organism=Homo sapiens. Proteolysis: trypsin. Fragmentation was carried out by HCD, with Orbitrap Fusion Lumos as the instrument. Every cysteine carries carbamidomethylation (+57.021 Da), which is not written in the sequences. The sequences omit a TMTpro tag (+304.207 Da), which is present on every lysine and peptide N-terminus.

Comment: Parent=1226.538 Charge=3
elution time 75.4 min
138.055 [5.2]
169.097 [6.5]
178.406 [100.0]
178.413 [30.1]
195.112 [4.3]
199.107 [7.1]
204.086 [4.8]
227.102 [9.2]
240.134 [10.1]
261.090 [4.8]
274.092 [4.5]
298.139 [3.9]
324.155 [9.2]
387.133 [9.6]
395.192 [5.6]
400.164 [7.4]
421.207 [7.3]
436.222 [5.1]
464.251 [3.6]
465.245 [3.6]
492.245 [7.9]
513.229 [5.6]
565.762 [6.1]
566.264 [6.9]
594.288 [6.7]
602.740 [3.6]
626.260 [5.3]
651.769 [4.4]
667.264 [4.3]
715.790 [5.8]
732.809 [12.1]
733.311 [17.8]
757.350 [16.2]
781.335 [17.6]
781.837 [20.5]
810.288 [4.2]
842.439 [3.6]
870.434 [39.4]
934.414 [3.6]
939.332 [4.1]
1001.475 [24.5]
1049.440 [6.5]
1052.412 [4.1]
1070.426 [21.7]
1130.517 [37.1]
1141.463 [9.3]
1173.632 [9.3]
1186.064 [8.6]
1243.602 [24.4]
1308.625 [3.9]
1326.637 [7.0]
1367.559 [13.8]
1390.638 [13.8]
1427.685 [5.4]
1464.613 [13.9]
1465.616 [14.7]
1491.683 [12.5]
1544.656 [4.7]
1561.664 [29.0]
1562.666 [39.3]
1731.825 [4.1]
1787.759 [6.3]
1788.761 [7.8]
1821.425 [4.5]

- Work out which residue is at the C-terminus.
  L/I, that is, leucine or isoleucine.

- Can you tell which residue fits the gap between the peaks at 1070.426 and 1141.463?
  The observed gap, 71.037, agrees with the residue mass of alanine (A), 71.037.

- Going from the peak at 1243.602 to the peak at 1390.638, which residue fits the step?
  gap=147.036; residue=methionine (M) with oxidation; residue mass=147.035

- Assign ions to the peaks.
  {"int PA": 169.10, "int PP": 195.11, "int TP": 199.11, "int PE": 227.10, "int PAA": 240.13, "int ME": 261.09, "int PEA": 298.14, "int PEP": 324.16, "int CPE": 387.13, "int PPEA": 395.19, "int PAAC": 400.16, "int PEPP": 421.21, "b1": 465.25, "int PPPEA": 492.25, "y4": 513.23, "b2": 594.29, "int PAACPE": 626.26, "y13++": 732.81, "y13++ iso1": 733.31, "b3": 757.35, "y14++": 781.34, "y14++ iso1": 781.84, "a4": 842.44, "b4": 870.43, "b5": 1001.48, "y9-H2O": 1052.41, "y9": 1070.43, "b6": 1130.52, "y10": 1141.46, "b7": 1243.60, "b8-CH4SO": 1326.64, "y12": 1367.56, "b8": 1390.64, "b9-CH4SO": 1427.69, "y13": 1464.61, "y13 iso1": 1465.62, "b9": 1491.68, "y14": 1561.66, "y14 iso1": 1562.67, "y16": 1787.76, "y16 iso1": 1788.76}

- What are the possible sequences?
  CEYLMELM[+15.9949]TPAACPEPPPEAPTEDDHDEL
Confidence: firm, 99%

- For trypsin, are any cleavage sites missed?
  None present.

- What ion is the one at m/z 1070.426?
  Ion y9 is the peak at m/z 1070.426: the last 9 residues (PTEDDHDEL), charge 1+.

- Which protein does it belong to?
  Glucosidase 2 subunit beta (PRKCSH, P14314), residues 500 to 528.

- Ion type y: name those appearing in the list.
  y4, y9, y10, y12, y13, y14 and y16.